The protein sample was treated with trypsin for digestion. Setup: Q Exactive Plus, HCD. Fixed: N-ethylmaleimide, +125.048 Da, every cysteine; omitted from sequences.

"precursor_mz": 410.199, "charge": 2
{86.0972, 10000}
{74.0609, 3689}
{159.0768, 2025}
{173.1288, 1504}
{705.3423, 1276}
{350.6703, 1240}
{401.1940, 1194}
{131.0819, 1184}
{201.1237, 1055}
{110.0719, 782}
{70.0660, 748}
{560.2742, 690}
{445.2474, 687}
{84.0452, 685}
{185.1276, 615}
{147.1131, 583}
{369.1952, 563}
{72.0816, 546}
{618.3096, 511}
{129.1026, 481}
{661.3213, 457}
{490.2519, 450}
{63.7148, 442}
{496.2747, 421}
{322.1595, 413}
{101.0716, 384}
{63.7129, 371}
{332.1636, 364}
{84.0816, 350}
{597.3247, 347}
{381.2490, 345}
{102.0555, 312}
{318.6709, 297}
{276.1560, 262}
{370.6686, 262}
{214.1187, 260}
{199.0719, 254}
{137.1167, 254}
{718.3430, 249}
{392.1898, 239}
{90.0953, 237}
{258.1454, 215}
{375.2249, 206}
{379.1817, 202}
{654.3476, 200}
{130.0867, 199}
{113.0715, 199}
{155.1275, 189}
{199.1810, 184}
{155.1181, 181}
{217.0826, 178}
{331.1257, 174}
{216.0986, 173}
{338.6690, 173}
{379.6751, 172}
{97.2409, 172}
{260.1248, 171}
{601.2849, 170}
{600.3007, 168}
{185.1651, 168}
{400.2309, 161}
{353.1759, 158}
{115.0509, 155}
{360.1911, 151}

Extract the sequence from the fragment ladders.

The neutral mass is 818.383 Da for the 2+ precursor at m/z 410.199.

The y ladder begins at 19.018 (water plus a proton) and is read from the C-terminus:
y1 185.1276: +166.1098 = R(+10.01)
y2 332.1636: +147.0360 = M(+15.99)
y3 445.2474: +113.0838 = L/I
y4 560.2742: +115.0268 = D
y5 661.3213: +101.0471 = T
y6 718.3430: +57.0217 = G
Remainder from the last y ion to MH+: 101.05 = T

b ladder from the N-terminus, baseline proton = 1.007:
b2 159.0768: +158.0695 = a gap that could be A + S, or G + T
b3 260.1248: +101.0480 = T

Peptide matched to the spectrum: TGTDLM(+15.99)R(+10.01), computed mass 818.383 Da. The mass differences alone cannot distinguish L from I.

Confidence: firm, 99%
Peak assignments:
74.0609  a1
86.0972  Imm-L/I
131.0819  a2
159.0768  b2
185.1276  y1
199.0719  internal-TD-H2O
217.0826  internal-TD
260.1248  b3
322.1595  y5-H2O 2+
332.1636  y2
350.6703  y6-H2O 2+
381.2490  y3-CH4SO
401.1940  precursor-H2O 2+
445.2474  y3
496.2747  y4-CH4SO
560.2742  y4
597.3247  y5-CH4SO
654.3476  y6-CH4SO
661.3213  y5
718.3430  y6